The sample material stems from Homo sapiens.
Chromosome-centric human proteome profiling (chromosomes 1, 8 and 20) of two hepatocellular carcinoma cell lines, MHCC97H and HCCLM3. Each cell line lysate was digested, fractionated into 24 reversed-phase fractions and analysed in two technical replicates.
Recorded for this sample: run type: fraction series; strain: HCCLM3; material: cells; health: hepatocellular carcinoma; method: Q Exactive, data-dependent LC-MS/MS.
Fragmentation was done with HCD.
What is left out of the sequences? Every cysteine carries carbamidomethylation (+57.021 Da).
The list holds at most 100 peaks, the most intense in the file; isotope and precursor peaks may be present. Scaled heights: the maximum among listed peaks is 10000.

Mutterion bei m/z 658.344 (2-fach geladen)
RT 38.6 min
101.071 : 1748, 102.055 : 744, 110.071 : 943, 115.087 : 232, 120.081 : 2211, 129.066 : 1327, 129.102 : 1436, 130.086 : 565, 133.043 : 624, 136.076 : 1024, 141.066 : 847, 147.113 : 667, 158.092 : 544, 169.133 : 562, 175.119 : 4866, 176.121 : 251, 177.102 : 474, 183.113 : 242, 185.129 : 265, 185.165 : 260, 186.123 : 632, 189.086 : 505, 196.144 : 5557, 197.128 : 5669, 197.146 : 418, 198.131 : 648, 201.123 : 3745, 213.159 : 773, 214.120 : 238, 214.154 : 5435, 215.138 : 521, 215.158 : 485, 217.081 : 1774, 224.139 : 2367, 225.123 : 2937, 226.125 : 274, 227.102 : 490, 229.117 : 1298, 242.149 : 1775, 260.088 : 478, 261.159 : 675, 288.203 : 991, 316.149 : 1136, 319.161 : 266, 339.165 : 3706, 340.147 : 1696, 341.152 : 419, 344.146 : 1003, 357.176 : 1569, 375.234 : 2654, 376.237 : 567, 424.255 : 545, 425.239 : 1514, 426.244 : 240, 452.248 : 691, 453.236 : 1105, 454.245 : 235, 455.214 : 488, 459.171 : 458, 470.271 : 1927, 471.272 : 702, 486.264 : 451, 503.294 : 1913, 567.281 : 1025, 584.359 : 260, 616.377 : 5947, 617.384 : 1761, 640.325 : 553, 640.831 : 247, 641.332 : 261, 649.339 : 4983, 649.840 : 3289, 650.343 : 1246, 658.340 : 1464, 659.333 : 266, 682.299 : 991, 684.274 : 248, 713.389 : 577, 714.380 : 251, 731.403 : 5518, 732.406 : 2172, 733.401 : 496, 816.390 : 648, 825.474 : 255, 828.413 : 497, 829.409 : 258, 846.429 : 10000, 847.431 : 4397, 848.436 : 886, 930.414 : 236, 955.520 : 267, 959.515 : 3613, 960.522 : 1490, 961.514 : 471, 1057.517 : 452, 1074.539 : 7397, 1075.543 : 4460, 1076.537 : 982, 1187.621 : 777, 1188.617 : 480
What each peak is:
y1 +R 175.12
y2 +I 288.20
y3 +S 375.23
y4 +Q 503.29
y5 +L 616.38
y6 +D 731.40
y7 +D 846.43
y8 +I 959.52
y9 +D 1074.54
y10 +L 1187.62
b2 +QL 242.15
b3 +D 357.18
y1-NH3 158.09
y4-NH3 486.26
y6-H2O 713.39
y6-NH3 714.38
y7-H2O 828.41
y9-NH3 1057.52
b2-H2O 224.14
b2-NH3 225.12
b3-H2O 339.17
b3-NH3 340.15
b4-H2O 452.25
b4-NH3 453.24
b5-H2O 567.28
b6-H2O 682.30
a1 101.07
a2 214.15
parent-H2O 2+ 649.34
internal-SI-H2O 183.11
internal-SI 201.12
internal-LD 229.12
internal-DID 344.15
internal-DIDD 459.17
y1 isotope 176.12
a2 isotope 215.16
b2-NH3 isotope 226.13
b3-NH3 isotope 341.15
y3 isotope 376.24
y5 isotope 617.38
parent-H2O 2+ isotope 649.84
parent-H2O 2+ 2nd isotope 650.34
y6 isotope 732.41
y7-H2O isotope 829.41
y7 isotope 847.43
y7 2nd isotope 848.44
y8 isotope 960.52
y9 isotope 1075.54
y10 isotope 1188.62
Sequences that fit:
#1 QLDIDDLQSIR - high, 99%
Formula: C55H94N16O21
Bonds covered: 10 of 10
Observed mass: 1314.673 Da
Residues the ladder does not order: none